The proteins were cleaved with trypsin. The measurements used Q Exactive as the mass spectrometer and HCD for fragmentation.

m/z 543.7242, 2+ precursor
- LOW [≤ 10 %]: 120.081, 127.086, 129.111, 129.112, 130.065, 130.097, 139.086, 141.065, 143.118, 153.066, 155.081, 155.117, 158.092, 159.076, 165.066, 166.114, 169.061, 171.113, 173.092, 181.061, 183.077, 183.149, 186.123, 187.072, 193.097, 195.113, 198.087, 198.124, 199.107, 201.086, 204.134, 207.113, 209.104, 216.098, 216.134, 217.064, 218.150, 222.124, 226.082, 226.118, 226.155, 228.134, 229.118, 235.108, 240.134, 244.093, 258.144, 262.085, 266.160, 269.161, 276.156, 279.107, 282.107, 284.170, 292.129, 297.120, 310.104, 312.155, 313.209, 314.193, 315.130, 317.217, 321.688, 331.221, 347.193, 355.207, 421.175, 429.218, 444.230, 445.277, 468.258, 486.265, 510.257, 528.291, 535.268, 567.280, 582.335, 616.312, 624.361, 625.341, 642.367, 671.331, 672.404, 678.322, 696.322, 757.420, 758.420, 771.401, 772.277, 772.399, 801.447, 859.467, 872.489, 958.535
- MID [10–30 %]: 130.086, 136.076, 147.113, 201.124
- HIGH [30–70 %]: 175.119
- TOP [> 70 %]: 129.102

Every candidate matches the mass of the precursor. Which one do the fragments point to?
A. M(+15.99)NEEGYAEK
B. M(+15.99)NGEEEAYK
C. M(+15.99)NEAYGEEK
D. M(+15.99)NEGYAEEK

Option: A; peptide: M(+15.99)NEEGYAEK. Count of matched b and y ions: 7 for A, 3 for B, 4 for C and 4 for D.

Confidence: 99%
Interpreted peaks:
- 129.102: y1-H2O+
- 130.086: y1-NH3+
- 136.076: immonium Y
- 147.113: y1+
- 198.087: b2-CH4SO+
- 258.144: y2-H2O+
- 262.085: b2+
- 276.156: y2+
- 347.193: y3+
- 510.257: y4+
- 567.280: y5+
- 696.322: y6+